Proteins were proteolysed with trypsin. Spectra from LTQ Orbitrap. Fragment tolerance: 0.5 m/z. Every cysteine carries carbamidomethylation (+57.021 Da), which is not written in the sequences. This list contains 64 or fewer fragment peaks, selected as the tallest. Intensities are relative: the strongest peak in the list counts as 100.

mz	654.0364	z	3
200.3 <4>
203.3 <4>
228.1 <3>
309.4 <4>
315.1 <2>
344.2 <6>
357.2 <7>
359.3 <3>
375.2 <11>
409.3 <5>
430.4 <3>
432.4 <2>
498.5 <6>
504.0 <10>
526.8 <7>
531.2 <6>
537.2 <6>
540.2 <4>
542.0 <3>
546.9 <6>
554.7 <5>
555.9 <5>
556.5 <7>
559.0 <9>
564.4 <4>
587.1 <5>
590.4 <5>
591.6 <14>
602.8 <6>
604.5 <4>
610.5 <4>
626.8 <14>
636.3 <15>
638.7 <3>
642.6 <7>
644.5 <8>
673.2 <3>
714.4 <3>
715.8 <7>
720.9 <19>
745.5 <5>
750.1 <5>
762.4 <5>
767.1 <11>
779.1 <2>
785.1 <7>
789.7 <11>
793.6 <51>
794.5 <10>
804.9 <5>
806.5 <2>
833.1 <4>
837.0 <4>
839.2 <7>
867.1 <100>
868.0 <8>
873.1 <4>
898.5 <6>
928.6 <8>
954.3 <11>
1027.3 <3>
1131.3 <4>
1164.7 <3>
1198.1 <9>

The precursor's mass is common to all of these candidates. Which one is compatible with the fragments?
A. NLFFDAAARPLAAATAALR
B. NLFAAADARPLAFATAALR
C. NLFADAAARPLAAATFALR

Choose A, NLFFDAAARPLAAATAALR.

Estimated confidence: very high
Fragment annotation: 359.3 is y3 | 430.4 is y4 | 531.2 is y5 | 954.3 is y10 | 591.6 is y12 2+ | 626.8 is y13 2+ | 793.6 is y16 2+ | 867.1 is y17 2+ | 228.1 is b2 | 375.2 is b3 | 504.0 is b9 2+ | 644.5 is b12 2+ | 837.0 is b17 2+ | 357.2 is b3-H2O | 762.4 is b7-NH3